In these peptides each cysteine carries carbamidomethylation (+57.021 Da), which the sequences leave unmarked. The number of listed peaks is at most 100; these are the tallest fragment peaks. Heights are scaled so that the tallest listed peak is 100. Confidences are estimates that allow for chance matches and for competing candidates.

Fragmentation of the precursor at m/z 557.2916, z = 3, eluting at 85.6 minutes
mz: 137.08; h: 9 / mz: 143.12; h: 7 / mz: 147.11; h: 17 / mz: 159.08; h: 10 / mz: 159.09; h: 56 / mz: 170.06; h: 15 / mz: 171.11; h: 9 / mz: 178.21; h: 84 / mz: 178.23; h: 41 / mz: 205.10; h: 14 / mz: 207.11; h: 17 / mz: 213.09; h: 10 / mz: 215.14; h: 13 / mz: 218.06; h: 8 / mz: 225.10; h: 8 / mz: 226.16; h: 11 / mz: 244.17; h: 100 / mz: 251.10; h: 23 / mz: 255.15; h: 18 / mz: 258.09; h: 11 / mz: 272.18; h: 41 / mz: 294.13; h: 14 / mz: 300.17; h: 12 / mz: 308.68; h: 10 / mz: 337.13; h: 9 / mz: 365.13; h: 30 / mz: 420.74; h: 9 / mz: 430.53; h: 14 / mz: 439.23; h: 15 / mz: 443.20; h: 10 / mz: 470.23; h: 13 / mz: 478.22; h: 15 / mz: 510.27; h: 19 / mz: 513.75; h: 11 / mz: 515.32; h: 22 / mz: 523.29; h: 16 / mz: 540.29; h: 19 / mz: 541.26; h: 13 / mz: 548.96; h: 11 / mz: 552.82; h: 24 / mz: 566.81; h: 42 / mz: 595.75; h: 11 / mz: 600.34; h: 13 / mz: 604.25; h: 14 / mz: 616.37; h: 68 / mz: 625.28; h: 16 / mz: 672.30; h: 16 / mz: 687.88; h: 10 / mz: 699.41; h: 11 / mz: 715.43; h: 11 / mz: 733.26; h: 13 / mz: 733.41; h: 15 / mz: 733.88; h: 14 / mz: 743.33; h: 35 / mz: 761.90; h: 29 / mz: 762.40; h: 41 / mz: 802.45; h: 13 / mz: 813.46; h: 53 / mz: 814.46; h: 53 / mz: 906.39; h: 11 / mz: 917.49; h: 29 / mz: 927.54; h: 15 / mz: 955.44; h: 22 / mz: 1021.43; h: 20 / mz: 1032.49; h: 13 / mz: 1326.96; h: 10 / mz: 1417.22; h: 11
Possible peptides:
- FGCFLKDSVTGTLPK, 0.99
Modifications: only the fixed ones | Chemical formula: C76H120N18O22S | Monoisotopic mass: 1668.8545 Da | Bond coverage: 10 of 14 | Stretches of unproven order: F4-L5, D7-S8, G11-L13
Fragment matches: 147.11 [y1], 205.10 [b2], 226.16 [y2-H2O], 244.17 [y2], 300.17 [y6-NH3++], 308.68 [y6++], 337.13 [a3], 365.13 [b3], 478.22 [b8++], 515.32 [y5], 523.29 [y10++], 616.37 [y6], 625.28 [b5], 715.43 [y7], 761.90 [y14++], 762.40 [y14++ iso1], 917.49 [y9], 955.44 [b8]

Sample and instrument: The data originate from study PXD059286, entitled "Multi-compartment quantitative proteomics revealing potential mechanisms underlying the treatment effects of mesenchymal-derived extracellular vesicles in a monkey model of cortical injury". The sample material stems from Macaca mulatta. The sample: material: depleted plasma; health: cortical injury of primary motor cortex; time: 14 days after injury (before second infusion). Digested with trypsin. The mass spectrometer used was Orbitrap Fusion Lumos, with HCD as the fragmentation method.